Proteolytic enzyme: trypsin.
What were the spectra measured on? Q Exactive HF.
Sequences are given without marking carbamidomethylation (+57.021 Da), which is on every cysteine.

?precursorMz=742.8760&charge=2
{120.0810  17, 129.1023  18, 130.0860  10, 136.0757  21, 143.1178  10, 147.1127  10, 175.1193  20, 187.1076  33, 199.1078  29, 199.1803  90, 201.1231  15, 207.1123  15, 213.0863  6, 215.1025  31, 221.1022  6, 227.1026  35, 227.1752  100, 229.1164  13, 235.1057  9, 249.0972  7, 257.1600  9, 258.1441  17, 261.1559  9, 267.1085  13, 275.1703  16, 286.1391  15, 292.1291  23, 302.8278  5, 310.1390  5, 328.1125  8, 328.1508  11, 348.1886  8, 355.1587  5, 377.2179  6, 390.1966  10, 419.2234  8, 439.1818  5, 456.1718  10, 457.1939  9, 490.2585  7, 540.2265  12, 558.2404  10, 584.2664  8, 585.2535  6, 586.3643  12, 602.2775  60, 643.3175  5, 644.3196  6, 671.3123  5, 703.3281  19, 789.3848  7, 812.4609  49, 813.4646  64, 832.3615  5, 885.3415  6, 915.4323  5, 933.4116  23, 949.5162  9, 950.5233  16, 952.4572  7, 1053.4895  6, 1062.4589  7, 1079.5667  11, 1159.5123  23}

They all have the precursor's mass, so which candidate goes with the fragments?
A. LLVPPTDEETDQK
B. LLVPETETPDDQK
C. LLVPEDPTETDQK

Candidate B.

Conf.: near certain
Marked peaks:
b2	227.1752
a2	199.1803
y5	602.2775
y8	933.4116
y10	1159.5123
y6	703.3281
y1-H2O	129.1023
y2-NH3	258.1441
y2	275.1703
int(PET)	328.1508
y3	390.1966
int(PETET)	558.2404
y1-NH3	130.0860
y1	147.1127
int(PDDQ)	456.1718
int(PETE)	457.1939
y2-H2O	257.1600
int(PDD)	328.1125
y5-H2O	584.2664
y9	1062.4589
y5-NH3	585.2535
int(PET-H2O)	310.1390
y7	832.3615
Probably mixed in: DVAFTYNNAAASGGK, charge 2, m/z 743.35; its peaks: b2 215.1025, y3 261.1559, b3 286.1391, y4 348.1886, y5 419.2234, y6 490.2585, y9 789.3848, y11 1053.4895